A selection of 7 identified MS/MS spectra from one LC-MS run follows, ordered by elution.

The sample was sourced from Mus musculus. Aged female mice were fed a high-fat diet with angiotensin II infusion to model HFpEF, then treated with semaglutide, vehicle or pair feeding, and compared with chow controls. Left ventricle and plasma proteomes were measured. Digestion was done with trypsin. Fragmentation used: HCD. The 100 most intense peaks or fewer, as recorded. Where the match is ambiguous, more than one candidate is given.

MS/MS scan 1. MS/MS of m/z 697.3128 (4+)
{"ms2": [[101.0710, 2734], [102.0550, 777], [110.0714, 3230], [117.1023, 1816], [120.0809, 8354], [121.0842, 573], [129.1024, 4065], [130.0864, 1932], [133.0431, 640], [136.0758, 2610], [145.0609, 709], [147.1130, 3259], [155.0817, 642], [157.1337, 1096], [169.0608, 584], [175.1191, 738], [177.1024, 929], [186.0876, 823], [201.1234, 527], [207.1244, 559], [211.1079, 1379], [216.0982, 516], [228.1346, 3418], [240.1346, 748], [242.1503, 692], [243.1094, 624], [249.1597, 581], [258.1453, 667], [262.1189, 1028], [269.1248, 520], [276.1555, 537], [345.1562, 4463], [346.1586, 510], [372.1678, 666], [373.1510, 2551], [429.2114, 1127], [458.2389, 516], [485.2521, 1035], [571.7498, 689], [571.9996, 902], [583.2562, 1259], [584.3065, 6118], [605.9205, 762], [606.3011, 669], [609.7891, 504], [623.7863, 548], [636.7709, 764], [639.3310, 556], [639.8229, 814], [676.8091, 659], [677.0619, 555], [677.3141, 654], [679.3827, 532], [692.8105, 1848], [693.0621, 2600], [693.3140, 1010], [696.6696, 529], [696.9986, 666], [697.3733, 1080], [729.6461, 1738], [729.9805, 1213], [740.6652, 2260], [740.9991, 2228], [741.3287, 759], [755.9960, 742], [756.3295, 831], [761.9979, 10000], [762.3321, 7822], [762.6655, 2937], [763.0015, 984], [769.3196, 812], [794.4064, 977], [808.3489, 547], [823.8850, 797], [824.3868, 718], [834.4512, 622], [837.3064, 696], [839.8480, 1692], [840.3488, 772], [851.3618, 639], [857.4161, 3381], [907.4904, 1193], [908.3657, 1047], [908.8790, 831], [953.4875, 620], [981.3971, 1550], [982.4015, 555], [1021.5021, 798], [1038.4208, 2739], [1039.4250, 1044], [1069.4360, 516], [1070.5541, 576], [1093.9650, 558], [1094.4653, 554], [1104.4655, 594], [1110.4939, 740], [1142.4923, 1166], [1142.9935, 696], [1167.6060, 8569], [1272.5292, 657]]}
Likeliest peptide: QGGFLPGGGSLHSAM[Oxidation]TPHGPDADC[Carbamidomethyl]FEK
Chance of being right: 0.99
Assigned peaks:
- a1, 101.0710
- E immonium, 102.0550
- H immonium, 110.0714
- F immonium, 120.0809
- F immonium isotope, 121.0842
- y1-H2O, 129.1024
- y1-NH3, 130.0864
- C(cam) immonium, 133.0431
- int(GS), 145.0609
- y1, 147.1130
- int(PG), 155.0817
- b2-NH3, 169.0608
- b2, 186.0876
- int(SL), 201.1234
- b3, 243.1094
- y2-H2O, 258.1453
- int(GGF), 262.1189
- int(PGGG), 269.1248
- y2, 276.1555
- b4-H2O, 372.1678
- b4-NH3, 373.1510
- b5-H2O, 485.2521
- y4, 583.2562
- y16(3+), 605.9205
- y11(2+), 636.7709
- b7-H2O, 639.3310
- parent-H2O(4+), 692.8105
- parent-NH3(4+), 693.0621
- parent-NH3(4+) isotope, 693.3140
- y21(3+), 729.6461
- y21(3+) isotope, 729.9805
- y22(3+), 761.9979
- y22(3+) isotope, 762.3321
- y22(3+) 2nd isotope, 762.6655
- y22(3+) 3rd isotope, 763.0015
- y6, 769.3196
- y15(2+), 839.8480
- y15(2+) isotope, 840.3488
- b11-H2O, 953.4875
- y8, 981.3971
- y8 isotope, 982.4015
- y9, 1038.4208
- y9 isotope, 1039.4250
- y21(2+), 1093.9650
- y21(2+) isotope, 1094.4653
- y22-CH4SO(2+), 1110.4939
- y22(2+), 1142.4923
- y22(2+) isotope, 1142.9935
- y11, 1272.5292

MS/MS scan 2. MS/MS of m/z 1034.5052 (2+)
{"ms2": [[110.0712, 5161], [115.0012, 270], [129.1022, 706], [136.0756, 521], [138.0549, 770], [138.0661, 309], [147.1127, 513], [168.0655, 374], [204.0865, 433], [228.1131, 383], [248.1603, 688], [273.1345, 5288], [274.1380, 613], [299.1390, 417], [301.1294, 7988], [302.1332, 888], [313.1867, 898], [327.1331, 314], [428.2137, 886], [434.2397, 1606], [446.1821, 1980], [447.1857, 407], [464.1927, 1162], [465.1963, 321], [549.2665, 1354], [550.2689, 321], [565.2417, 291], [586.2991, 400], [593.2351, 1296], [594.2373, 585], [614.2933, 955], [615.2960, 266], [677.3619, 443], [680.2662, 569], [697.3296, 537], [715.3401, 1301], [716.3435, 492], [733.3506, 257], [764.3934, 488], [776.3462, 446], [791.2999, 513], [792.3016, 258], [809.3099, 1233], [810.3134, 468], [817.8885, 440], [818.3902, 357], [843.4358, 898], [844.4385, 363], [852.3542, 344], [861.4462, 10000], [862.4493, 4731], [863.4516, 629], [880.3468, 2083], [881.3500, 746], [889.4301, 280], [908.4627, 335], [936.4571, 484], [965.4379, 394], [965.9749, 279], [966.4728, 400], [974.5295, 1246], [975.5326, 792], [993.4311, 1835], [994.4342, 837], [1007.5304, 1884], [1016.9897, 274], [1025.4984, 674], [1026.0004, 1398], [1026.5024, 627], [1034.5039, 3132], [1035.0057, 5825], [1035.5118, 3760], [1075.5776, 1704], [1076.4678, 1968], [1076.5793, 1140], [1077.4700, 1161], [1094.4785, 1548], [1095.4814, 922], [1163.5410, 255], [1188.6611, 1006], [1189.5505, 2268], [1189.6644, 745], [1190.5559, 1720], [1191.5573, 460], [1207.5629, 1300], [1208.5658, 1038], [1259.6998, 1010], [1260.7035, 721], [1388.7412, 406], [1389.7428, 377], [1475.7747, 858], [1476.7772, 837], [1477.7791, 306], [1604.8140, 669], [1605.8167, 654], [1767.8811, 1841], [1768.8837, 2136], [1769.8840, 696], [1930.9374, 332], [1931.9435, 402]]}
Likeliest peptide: HYYESEALTIPSKDWTK
Chance of being right: 0.99
Assigned peaks:
- H immonium, 110.0712
- y1-H2O, 129.1022
- Y immonium, 136.0756
- y1, 147.1127
- y2, 248.1603
- a2, 273.1345
- a2 isotope, 274.1380
- int(YY-CO), 299.1390
- b2, 301.1294
- b2 isotope, 302.1332
- int(PSK), 313.1867
- int(YY), 327.1331
- int(PSKD), 428.2137
- y3, 434.2397
- b3-H2O, 446.1821
- b3-H2O isotope, 447.1857
- b3, 464.1927
- b3 isotope, 465.1963
- y4, 549.2665
- y4 isotope, 550.2689
- a4, 565.2417
- b4, 593.2351
- b4 isotope, 594.2373
- int(PSKDW), 614.2933
- int(PSKDW) isotope, 615.2960
- y5, 677.3619
- b5, 680.2662
- int(PSKDWT), 715.3401
- int(PSKDWT) isotope, 716.3435
- y6, 764.3934
- b6-H2O, 791.2999
- b6-H2O isotope, 792.3016
- b6, 809.3099
- b6 isotope, 810.3134
- b14(2+), 817.8885
- b14(2+) isotope, 818.3902
- y7-H2O, 843.4358
- y7-H2O isotope, 844.4385
- a7, 852.3542
- y7, 861.4462
- y7 isotope, 862.4493
- y7 2nd isotope, 863.4516
- b7, 880.3468
- b7 isotope, 881.3500
- a8, 965.4379
- y16(2+), 965.9749
- y16(2+) isotope, 966.4728
- y8, 974.5295
- y8 isotope, 975.5326
- b8, 993.4311
- b8 isotope, 994.4342
- parent-H2O(2+), 1025.4984
- parent-NH3(2+), 1026.0004
- parent-NH3(2+) isotope, 1026.5024
- parent(2+), 1034.5039
- parent(2+) isotope, 1035.0057
- parent(2+) 2nd isotope, 1035.5118
- y9, 1075.5776
- b9-H2O, 1076.4678
- y9 isotope, 1076.5793
- b9-H2O isotope, 1077.4700
- b9, 1094.4785
- b9 isotope, 1095.4814
- y10, 1188.6611
- b10-H2O, 1189.5505
- y10 isotope, 1189.6644
- b10-H2O isotope, 1190.5559
- b10-H2O 2nd isotope, 1191.5573
- b10, 1207.5629
- b10 isotope, 1208.5658
- y11, 1259.6998
- y11 isotope, 1260.7035
- y12, 1388.7412
- y12 isotope, 1389.7428
- y13, 1475.7747
- y13 isotope, 1476.7772
- y13 2nd isotope, 1477.7791
- y14, 1604.8140
- y14 isotope, 1605.8167
- y15, 1767.8811
- y15 isotope, 1768.8837
- y15 2nd isotope, 1769.8840
- y16, 1930.9374
- y16 isotope, 1931.9435

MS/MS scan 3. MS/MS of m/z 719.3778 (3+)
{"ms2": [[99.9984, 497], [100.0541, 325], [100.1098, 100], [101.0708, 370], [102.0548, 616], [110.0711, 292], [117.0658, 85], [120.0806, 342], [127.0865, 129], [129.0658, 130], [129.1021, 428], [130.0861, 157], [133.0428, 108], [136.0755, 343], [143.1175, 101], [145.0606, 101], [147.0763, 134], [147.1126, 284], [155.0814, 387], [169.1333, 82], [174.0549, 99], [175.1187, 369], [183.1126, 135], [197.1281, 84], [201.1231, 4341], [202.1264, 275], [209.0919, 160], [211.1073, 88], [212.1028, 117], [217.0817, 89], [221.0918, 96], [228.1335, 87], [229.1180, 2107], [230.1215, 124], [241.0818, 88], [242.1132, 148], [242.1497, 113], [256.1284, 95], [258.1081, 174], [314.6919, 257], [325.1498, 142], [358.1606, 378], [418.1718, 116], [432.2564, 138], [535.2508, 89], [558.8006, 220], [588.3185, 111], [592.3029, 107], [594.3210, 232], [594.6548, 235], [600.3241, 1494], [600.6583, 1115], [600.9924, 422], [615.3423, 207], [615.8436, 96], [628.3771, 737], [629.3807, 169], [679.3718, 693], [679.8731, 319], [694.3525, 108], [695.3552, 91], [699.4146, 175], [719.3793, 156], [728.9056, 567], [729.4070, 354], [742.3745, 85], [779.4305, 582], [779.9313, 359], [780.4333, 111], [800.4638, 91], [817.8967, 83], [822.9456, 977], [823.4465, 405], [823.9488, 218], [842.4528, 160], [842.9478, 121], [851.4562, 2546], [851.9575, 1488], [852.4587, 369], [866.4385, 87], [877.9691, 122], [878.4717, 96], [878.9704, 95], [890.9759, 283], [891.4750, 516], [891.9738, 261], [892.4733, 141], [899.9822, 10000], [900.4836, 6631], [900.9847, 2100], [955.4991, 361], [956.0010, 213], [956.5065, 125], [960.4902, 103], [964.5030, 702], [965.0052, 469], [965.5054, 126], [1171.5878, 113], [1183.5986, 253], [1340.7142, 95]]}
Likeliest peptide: DLEPGSTVQLRC[Carbamidomethyl]TAPVSGLR
Chance of being right: 0.99
Assigned peaks:
- Q immonium, 101.0708
- E immonium, 102.0548
- int(GS-CO), 117.0658
- int(PG-CO), 127.0865
- C(cam) immonium, 133.0428
- int(GS), 145.0606
- int(PG), 155.0814
- int(PV-CO), 169.1333
- y1, 175.1187
- int(PV), 197.1281
- a2, 201.1231
- a2 isotope, 202.1264
- b2-H2O, 211.1073
- int(VQ), 228.1335
- b2, 229.1180
- b2 isotope, 230.1215
- int(PGS), 242.1132
- int(QL), 242.1497
- y6(2+), 314.6919
- b3, 358.1606
- y4, 432.2564
- y10(2+), 558.8006
- y17(3+), 600.3241
- y17(3+) isotope, 600.6583
- y17(3+) 2nd isotope, 600.9924
- y11(2+), 615.3423
- y11(2+) isotope, 615.8436
- y6, 628.3771
- y6 isotope, 629.3807
- y12(2+), 679.3718
- y12(2+) isotope, 679.8731
- y7, 699.4146
- parent(3+), 719.3793
- y13(2+), 728.9056
- y13(2+) isotope, 729.4070
- y14(2+), 779.4305
- y14(2+) isotope, 779.9313
- y14(2+) 2nd isotope, 780.4333
- y8, 800.4638
- y15(2+), 822.9456
- y15(2+) isotope, 823.4465
- y15(2+) 2nd isotope, 823.9488
- y16-H2O(2+), 842.4528
- y16-H2O(2+) isotope, 842.9478
- y16(2+), 851.4562
- y16(2+) isotope, 851.9575
- y16(2+) 2nd isotope, 852.4587
- y17-H2O(2+), 890.9759
- y17-NH3(2+), 891.4750
- y17-NH3(2+) isotope, 891.9738
- y17-NH3(2+) 2nd isotope, 892.4733
- y17(2+), 899.9822
- y17(2+) isotope, 900.4836
- y17(2+) 2nd isotope, 900.9847
- y18-H2O(2+), 955.4991
- y18-H2O(2+) isotope, 956.0010
- y18-H2O(2+) 2nd isotope, 956.5065
- y9, 960.4902
- y18(2+), 964.5030
- y18(2+) isotope, 965.0052
- y18(2+) 2nd isotope, 965.5054
- y12-NH3, 1340.7142

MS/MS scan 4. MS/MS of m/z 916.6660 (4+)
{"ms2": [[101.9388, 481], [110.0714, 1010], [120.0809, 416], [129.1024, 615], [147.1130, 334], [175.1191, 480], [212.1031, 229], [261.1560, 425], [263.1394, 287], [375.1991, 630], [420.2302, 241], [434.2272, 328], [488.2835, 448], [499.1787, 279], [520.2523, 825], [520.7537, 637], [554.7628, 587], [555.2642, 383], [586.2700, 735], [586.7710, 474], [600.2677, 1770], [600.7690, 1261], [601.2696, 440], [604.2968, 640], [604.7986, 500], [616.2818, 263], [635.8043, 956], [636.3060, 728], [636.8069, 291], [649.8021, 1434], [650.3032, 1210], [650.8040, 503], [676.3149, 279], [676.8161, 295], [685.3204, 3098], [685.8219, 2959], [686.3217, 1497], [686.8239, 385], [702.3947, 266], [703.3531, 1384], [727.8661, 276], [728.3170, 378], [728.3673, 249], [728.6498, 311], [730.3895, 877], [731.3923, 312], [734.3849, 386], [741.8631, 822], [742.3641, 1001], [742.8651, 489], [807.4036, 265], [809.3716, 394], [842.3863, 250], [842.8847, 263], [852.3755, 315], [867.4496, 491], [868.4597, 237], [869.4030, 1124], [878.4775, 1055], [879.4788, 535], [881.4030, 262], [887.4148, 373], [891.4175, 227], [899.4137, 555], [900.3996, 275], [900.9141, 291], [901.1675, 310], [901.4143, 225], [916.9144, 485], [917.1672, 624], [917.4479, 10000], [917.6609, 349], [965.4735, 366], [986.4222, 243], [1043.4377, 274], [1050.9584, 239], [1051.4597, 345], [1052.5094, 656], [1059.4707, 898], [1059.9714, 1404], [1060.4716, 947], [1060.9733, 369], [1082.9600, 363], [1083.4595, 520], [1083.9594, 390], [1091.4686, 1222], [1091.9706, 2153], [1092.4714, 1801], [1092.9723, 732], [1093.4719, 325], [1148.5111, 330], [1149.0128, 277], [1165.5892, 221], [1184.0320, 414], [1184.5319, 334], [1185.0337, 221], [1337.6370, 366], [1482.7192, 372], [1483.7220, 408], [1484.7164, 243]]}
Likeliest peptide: ERFPSLHGDC[Carbamidomethyl]VALPNGDDGEC[Carbamidomethyl]RGNLFM[Oxidation]DINNK
Chance of being right: 0.99
Assigned peaks:
- H immonium, 110.0714
- F immonium, 120.0809
- y1-H2O, 129.1024
- y1, 147.1130
- int(PN), 212.1031
- y2, 261.1560
- y3, 375.1991
- b7(2+), 434.2272
- y4, 488.2835
- int(PNGDD), 499.1787
- b9(2+), 520.2523
- b9(2+) isotope, 520.7537
- b10(2+), 600.2677
- b10(2+) isotope, 600.7690
- b10(2+) 2nd isotope, 601.2696
- b11(2+), 649.8021
- b11(2+) isotope, 650.3032
- b11(2+) 2nd isotope, 650.8040
- b12-H2O(2+), 676.3149
- b12-H2O(2+) isotope, 676.8161
- b12(2+), 685.3204
- b12(2+) isotope, 685.8219
- b12(2+) 2nd isotope, 686.3217
- b12(2+) 3rd isotope, 686.8239
- a6, 702.3947
- b6, 730.3895
- b6 isotope, 731.3923
- b13(2+), 741.8631
- b13(2+) isotope, 742.3641
- b13(2+) 2nd isotope, 742.8651
- y14(2+), 842.3863
- y14(2+) isotope, 842.8847
- b7, 867.4496
- b7 isotope, 868.4597
- y19-CH4SO(2+), 1059.4707
- y19-CH4SO(2+) isotope, 1059.9714
- y19-CH4SO(2+) 2nd isotope, 1060.4716
- y19-CH4SO(2+) 3rd isotope, 1060.9733
- y19-NH3(2+), 1082.9600
- y19-NH3(2+) isotope, 1083.4595
- y19-NH3(2+) 2nd isotope, 1083.9594
- y19(2+), 1091.4686
- y19(2+) isotope, 1091.9706
- y19(2+) 2nd isotope, 1092.4714
- y19(2+) 3rd isotope, 1092.9723
- b13, 1482.7192
- b13 isotope, 1483.7220
- b13 2nd isotope, 1484.7164

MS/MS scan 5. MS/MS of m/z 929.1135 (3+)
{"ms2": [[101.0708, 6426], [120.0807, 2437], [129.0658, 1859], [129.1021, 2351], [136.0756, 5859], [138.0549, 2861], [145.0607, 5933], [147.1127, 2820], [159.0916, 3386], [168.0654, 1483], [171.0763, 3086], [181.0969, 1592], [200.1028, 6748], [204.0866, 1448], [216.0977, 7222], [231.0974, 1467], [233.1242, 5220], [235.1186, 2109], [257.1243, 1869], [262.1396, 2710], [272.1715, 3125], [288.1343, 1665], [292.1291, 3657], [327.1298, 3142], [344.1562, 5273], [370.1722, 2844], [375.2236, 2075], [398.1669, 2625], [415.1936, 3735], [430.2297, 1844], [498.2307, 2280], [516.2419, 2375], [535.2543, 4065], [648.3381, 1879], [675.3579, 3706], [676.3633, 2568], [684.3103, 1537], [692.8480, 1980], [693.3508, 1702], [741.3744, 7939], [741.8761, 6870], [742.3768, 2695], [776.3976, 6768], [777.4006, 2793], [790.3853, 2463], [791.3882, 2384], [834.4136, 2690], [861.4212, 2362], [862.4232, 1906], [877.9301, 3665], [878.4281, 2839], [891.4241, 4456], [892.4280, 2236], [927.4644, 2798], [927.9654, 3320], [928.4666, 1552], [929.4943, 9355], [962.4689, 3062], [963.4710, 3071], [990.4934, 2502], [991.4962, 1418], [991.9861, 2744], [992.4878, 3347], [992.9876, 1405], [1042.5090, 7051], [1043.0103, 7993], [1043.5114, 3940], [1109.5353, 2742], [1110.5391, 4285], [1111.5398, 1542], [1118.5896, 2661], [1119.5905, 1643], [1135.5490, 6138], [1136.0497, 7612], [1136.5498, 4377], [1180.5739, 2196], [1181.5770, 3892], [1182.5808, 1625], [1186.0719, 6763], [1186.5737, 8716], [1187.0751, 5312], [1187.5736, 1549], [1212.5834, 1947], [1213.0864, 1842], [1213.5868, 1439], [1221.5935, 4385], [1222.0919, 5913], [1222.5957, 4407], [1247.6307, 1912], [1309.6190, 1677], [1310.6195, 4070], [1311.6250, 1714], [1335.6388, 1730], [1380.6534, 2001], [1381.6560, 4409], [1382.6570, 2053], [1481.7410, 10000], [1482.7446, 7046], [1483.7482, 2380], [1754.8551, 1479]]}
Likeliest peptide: SGAQATWTEVSWPHEKVDGALC[Carbamidomethyl]LDK
Chance of being right: 0.99
Assigned peaks:
- Q immonium, 101.0708
- int(GA), 129.0658
- y1-H2O, 129.1021
- b2, 145.0607
- y1, 147.1127
- W immonium, 159.0916
- int(AQ), 200.1028
- b3, 216.0977
- int(TE), 231.0974
- int(PH), 235.1186
- int(GAQ), 257.1243
- y2, 262.1396
- int(TW), 288.1343
- b4-NH3, 327.1298
- b4, 344.1562
- y3, 375.2236
- b5-NH3, 398.1669
- b5, 415.1936
- b6-H2O, 498.2307
- b6, 516.2419
- y4, 535.2543
- y5, 648.3381
- b7-H2O, 684.3103
- y12(2+), 692.8480
- y12(2+) isotope, 693.3508
- y13(2+), 741.3744
- y13(2+) isotope, 741.8761
- y13(2+) 2nd isotope, 742.3768
- y7, 776.3976
- y7 isotope, 777.4006
- y14(2+), 834.4136
- y15(2+), 877.9301
- y15(2+) isotope, 878.4281
- y8, 891.4241
- y8 isotope, 892.4280
- y16(2+), 927.4644
- y16(2+) isotope, 927.9654
- y16(2+) 2nd isotope, 928.4666
- y9, 990.4934
- y9 isotope, 991.4962
- y17(2+), 991.9861
- y17(2+) isotope, 992.4878
- y17(2+) 2nd isotope, 992.9876
- y18(2+), 1042.5090
- y18(2+) isotope, 1043.0103
- y18(2+) 2nd isotope, 1043.5114
- y10, 1118.5896
- y10 isotope, 1119.5905
- y19(2+), 1135.5490
- y19(2+) isotope, 1136.0497
- y19(2+) 2nd isotope, 1136.5498
- y20(2+), 1186.0719
- y20(2+) isotope, 1186.5737
- y20(2+) 2nd isotope, 1187.0751
- y20(2+) 3rd isotope, 1187.5736
- y21-H2O(2+), 1212.5834
- y21-H2O(2+) isotope, 1213.0864
- y21-H2O(2+) 2nd isotope, 1213.5868
- y21(2+), 1221.5935
- y21(2+) isotope, 1222.0919
- y21(2+) 2nd isotope, 1222.5957
- y11, 1247.6307
- y13, 1481.7410
- y13 isotope, 1482.7446
- y13 2nd isotope, 1483.7482
- y15, 1754.8551

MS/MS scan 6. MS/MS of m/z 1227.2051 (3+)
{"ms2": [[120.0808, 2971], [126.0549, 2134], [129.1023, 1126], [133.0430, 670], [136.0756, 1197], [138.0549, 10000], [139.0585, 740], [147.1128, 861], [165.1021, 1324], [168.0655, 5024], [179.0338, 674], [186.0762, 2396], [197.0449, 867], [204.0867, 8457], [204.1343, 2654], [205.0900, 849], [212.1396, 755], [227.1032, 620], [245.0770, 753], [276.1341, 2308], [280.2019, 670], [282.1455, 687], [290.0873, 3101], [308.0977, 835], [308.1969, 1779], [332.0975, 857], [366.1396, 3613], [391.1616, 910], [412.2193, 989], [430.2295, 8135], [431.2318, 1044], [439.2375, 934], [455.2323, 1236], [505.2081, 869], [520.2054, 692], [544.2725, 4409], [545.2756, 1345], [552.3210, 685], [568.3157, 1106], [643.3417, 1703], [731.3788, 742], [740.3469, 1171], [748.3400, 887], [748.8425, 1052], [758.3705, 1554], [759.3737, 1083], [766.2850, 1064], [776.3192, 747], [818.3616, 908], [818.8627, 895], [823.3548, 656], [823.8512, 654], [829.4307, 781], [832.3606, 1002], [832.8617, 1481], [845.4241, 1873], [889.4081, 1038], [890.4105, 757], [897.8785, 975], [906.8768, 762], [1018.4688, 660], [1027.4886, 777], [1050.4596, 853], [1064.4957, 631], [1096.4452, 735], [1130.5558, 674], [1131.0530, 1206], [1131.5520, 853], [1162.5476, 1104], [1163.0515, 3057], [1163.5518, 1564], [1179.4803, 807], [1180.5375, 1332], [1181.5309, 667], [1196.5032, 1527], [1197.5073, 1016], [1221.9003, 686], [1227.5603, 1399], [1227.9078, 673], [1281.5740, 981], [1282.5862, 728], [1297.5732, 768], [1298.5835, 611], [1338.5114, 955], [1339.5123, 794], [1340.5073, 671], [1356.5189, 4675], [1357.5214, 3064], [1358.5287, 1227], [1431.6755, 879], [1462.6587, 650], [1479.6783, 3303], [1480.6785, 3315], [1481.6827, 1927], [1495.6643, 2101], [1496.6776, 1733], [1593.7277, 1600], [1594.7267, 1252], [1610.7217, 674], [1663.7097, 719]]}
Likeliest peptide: FQDEATC[Carbamidomethyl]KDTC[Carbamidomethyl]PPLM[Oxidation]LYNPTTYQMDVNPEGK
Chance of being right: 0.99
Assigned peaks:
- F immonium, 120.0808
- y1-H2O, 129.1023
- C(cam) immonium, 133.0430
- Y immonium, 136.0756
- y1, 147.1128
- y2, 204.1343
- b2, 276.1341
- int(PPL), 308.1969
- b3, 391.1616
- y4-H2O, 412.2193
- y4, 430.2295
- y4 isotope, 431.2318
- int(PPLM[Oxidation]), 455.2323
- int(TC[Carbamidomethyl]KD), 505.2081
- b4, 520.2054
- y5, 544.2725
- y5 isotope, 545.2756
- int(PPLM[Oxidation]L), 568.3157
- y6, 643.3417
- int(PPLM[Oxidation]LY), 731.3788
- y13(2+), 740.3469
- y7, 758.3705
- y7 isotope, 759.3737
- b14-H2O(2+), 823.3548
- b14-H2O(2+) isotope, 823.8512
- b14(2+), 832.3606
- b14(2+) isotope, 832.8617
- y8, 889.4081
- y8 isotope, 890.4105
- y20-CH4SO(2+), 1130.5558
- y20-CH4SO(2+) isotope, 1131.0530
- y20-CH4SO(2+) 2nd isotope, 1131.5520
- y20(2+), 1162.5476
- y10, 1180.5375
- y10 isotope, 1181.5309
- y11, 1281.5740
- y11 isotope, 1282.5862
- b11-H2O, 1338.5114
- b11-H2O isotope, 1339.5123
- b11-H2O 2nd isotope, 1340.5073
- b11, 1356.5189
- b11 isotope, 1357.5214
- b11 2nd isotope, 1358.5287
- y13-NH3, 1462.6587
- y13, 1479.6783
- y13 isotope, 1480.6785
- y13 2nd isotope, 1481.6827
- y14, 1593.7277
- y14 isotope, 1594.7267
- b14, 1663.7097

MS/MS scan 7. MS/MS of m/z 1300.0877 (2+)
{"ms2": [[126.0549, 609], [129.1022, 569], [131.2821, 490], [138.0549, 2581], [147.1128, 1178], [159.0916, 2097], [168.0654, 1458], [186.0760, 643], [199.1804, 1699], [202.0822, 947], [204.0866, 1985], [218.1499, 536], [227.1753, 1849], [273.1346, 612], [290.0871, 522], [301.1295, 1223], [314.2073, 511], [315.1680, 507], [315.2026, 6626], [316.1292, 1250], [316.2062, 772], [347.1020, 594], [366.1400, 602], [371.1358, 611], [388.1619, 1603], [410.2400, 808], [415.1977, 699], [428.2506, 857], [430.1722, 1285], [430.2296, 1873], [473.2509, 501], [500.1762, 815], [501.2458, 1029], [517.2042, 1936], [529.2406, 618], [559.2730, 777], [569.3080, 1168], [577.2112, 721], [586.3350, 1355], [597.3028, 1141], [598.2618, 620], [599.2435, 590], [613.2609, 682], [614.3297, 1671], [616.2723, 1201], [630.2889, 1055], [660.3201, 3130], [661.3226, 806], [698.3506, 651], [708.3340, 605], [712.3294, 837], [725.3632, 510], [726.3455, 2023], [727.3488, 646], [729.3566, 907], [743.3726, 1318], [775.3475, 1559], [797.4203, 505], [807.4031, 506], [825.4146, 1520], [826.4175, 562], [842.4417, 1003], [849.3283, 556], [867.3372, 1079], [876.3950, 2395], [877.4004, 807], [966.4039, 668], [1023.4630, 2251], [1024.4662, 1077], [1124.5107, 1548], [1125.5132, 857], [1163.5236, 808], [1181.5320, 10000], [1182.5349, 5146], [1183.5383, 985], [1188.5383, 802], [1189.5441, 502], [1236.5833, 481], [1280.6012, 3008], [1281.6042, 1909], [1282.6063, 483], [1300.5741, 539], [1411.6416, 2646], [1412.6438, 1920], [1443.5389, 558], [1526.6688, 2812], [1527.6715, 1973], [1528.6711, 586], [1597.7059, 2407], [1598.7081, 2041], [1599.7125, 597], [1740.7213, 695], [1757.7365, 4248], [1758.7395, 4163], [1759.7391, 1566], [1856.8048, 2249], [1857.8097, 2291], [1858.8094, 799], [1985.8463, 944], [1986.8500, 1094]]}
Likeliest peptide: LLSNWEVC[Carbamidomethyl]ADMVGTFTDTEDPAK
Chance of being right: 0.99
Assigned peaks:
- y1-H2O, 129.1022
- y1, 147.1128
- W immonium, 159.0916
- a2, 199.1804
- int(SN), 202.0822
- y2, 218.1499
- b2, 227.1753
- int(NW-CO), 273.1346
- int(NW), 301.1295
- b3, 314.2073
- int(LSN), 315.1680
- y3, 315.2026
- int(WE), 316.1292
- y3 isotope, 316.2062
- int(C[Carbamidomethyl]AD), 347.1020
- int(SNW), 388.1619
- b4-H2O, 410.2400
- int(WEV), 415.1977
- b4, 428.2506
- int(NWE), 430.1722
- y4, 430.2296
- int(LSNW), 501.2458
- int(SNWE), 517.2042
- int(NWEV), 529.2406
- y5, 559.2730
- a5, 586.3350
- b5-NH3, 597.3028
- b5, 614.3297
- y6, 660.3201
- y6 isotope, 661.3226
- b6-H2O, 725.3632
- b6-NH3, 726.3455
- b6-NH3 isotope, 727.3488
- b6, 743.3726
- y7, 775.3475
- b7-NH3, 825.4146
- b7-NH3 isotope, 826.4175
- b7, 842.4417
- y8, 876.3950
- y8 isotope, 877.4004
- y9, 1023.4630
- y9 isotope, 1024.4662
- y10, 1124.5107
- y10 isotope, 1125.5132
- y11-H2O, 1163.5236
- y11, 1181.5320
- y11 isotope, 1182.5349
- y11 2nd isotope, 1183.5383
- b10, 1188.5383
- b10 isotope, 1189.5441
- y12, 1280.6012
- y12 isotope, 1281.6042
- y12 2nd isotope, 1282.6063
- y13, 1411.6416
- y13 isotope, 1412.6438
- y14, 1526.6688
- y14 isotope, 1527.6715
- y14 2nd isotope, 1528.6711
- y15, 1597.7059
- y15 isotope, 1598.7081
- y15 2nd isotope, 1599.7125
- y16-NH3, 1740.7213
- y16, 1757.7365
- y16 isotope, 1758.7395
- y16 2nd isotope, 1759.7391
- y17, 1856.8048
- y17 isotope, 1857.8097
- y17 2nd isotope, 1858.8094
- y18, 1985.8463
- y18 isotope, 1986.8500